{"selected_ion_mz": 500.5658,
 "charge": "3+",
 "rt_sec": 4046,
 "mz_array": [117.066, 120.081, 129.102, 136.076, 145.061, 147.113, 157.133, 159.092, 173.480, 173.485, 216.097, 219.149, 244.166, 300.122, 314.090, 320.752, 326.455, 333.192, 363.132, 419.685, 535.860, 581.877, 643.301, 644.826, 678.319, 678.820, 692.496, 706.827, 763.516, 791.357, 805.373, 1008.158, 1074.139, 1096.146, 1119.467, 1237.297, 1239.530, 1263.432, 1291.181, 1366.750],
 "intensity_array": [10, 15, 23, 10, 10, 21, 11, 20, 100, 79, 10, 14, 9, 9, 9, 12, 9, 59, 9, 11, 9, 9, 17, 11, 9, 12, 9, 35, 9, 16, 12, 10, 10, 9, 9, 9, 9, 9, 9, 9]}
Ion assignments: a2 at 117.07; F immonium at 120.08; y1-18 at 129.10; b2 at 145.06; y1 at 147.11; W immonium at 159.09; b3 at 216.10; y2 at 333.19; b4 at 363.13; y11^2 at 678.32; y11^2 13C at 678.82; y12^2 at 706.83; y6 at 791.36
Assignment: SGAM[+15.9949]FAKDDLDWK (0.99)
PTMs: oxidation on M4
Theoretical neutral mass: 1498.6762 Da
Share of listed intensity explained: 37%
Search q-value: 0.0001
Protein's organism: Chlamydomonas reinhardtii

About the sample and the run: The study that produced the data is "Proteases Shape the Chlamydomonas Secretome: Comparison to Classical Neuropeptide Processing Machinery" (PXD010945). The sample under study is from Chlamydomonas reinhardtii. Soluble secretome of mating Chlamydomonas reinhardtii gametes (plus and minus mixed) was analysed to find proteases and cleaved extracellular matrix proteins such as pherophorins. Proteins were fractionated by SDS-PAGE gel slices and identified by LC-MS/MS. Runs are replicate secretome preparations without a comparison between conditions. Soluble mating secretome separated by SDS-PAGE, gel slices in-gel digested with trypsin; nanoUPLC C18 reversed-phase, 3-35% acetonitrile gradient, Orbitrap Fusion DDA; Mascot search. The sample: material: soluble secretome of mating gametes; extract: SDS-PAGE gel slice, tryptic digest. The proteins underwent trypsin digestion. These are HCD spectra acquired on Orbitrap Fusion.